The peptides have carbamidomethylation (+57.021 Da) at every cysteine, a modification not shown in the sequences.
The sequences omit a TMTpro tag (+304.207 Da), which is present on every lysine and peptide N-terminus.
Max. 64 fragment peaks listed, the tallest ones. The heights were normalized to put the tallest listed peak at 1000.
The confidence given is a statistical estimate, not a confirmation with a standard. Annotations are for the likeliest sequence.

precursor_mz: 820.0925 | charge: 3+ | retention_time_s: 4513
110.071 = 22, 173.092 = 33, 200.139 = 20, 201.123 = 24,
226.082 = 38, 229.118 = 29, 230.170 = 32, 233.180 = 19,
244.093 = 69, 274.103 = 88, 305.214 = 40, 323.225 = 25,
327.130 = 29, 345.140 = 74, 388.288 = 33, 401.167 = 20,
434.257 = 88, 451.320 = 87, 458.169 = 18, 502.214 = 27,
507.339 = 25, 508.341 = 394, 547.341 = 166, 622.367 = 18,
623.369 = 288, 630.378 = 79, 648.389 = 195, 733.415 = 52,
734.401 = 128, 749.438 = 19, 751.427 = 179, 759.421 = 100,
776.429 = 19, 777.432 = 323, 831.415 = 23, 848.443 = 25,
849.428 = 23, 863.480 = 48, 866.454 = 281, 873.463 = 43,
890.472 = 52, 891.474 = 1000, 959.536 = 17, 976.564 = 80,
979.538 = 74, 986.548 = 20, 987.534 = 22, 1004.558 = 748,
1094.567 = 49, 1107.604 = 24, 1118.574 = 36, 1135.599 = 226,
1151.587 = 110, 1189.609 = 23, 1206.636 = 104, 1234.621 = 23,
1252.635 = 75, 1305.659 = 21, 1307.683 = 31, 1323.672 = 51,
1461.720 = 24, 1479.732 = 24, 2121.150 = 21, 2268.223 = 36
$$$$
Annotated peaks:
- y1, 451.32
- y2, 508.34
- y3, 623.37
- y4, 751.43
- y5, 866.45
- y6, 979.54
- y7, 1094.57
- y8, 1151.59
- y9, 1252.64
- y10, 1323.67
- b1, 434.26
- b2, 547.34
- b3, 648.39
- b4, 777.43
- b5, 891.47
- b6, 1004.56
- b7, 1135.60
- b8, 1206.64
- b9, 1307.68
- b11, 1479.73
- y4-18, 733.42
- y4-17, 734.40
- y5-18, 848.44
- y5-17, 849.43
- y9-18, 1234.62
- y10-18, 1305.66
- b3-18, 630.38
- b4-18, 759.42
- b5-18, 873.46
- b6-18, 986.55
- b6-17, 987.53
- b7-17, 1118.57
- b8-17, 1189.61
- b11-18, 1461.72
- a4, 749.44
- a5, 863.48
- a6, 976.56
- a7, 1107.60
- AT internal, 173.09
- DL-28 internal, 201.12
- EN-18 internal, 226.08
- DL internal, 229.12
- EN internal, 244.09
- TGD internal, 274.10
- TEN-18 internal, 327.13
- TEN internal, 345.14
- GDLD internal, 401.17
- whole tag, 305.21
Peptide matches: {"EITENLMATGDLDQDGK": "very high, 99%"}
Mods: only the fixed ones | Elemental formula: C91[13C]14H174N22[15N]4O38S | Monoisotopic mass: 2457.2554 Da | Intensity explained: 93% | Cleavages seen: 16 of 16 | Species: Rattus norvegicus | Precursor neutral mass: 2457.256 Da

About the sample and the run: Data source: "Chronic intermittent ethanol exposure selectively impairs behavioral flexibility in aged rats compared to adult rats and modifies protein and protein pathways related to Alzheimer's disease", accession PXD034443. Sample: Rattus norvegicus. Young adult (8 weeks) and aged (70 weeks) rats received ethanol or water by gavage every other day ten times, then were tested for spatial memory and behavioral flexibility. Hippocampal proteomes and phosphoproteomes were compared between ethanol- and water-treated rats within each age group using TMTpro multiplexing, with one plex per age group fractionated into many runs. The sample: material: hippocampus; time: aged (70 weeks old at start); tmt mix: ethanol gavage and water gavage rats; fraction: 16. The digest was prepared with trypsin. The instrument in this experiment was Q Exactive HF.